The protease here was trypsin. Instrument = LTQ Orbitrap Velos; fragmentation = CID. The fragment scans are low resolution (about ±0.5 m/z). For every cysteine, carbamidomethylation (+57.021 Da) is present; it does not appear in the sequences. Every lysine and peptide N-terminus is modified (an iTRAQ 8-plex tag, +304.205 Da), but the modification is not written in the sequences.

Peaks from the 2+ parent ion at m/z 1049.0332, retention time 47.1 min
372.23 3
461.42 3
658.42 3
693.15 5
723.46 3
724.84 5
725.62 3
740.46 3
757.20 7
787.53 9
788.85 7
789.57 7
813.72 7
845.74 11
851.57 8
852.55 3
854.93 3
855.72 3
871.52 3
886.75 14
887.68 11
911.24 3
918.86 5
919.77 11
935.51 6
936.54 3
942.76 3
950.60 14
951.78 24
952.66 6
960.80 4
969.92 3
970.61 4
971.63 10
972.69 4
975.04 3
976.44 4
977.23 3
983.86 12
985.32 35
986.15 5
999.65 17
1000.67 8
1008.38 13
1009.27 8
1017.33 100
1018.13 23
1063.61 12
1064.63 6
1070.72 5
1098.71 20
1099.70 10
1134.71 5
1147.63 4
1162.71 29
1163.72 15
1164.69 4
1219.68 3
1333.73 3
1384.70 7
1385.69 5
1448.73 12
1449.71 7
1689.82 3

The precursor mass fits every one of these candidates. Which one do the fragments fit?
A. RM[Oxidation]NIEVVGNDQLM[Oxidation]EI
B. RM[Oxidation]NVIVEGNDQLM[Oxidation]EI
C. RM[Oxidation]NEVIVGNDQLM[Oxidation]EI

Best fit: C
Matched b and y ions by option: 13 for A, 14 for B and 16 for C.

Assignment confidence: almost certain
Identified fragments:
  935.51 y8
  1147.63 y10
  461.42 b1
  851.57 b4
  950.60 b5
  1063.61 b6
  1162.71 b7
  1219.68 b8
  1333.73 b9
  1448.73 b10
  1689.82 b12
  845.74 b12²⁺
  983.86 b14²⁺
  1017.33 y9-NH3
  1134.71 a7
  852.55 b4 13C
  936.54 y8 13C
  1018.13 y9-NH3 13C
  1064.63 b6 13C
  1163.72 b7 13C
  1449.71 b10 13C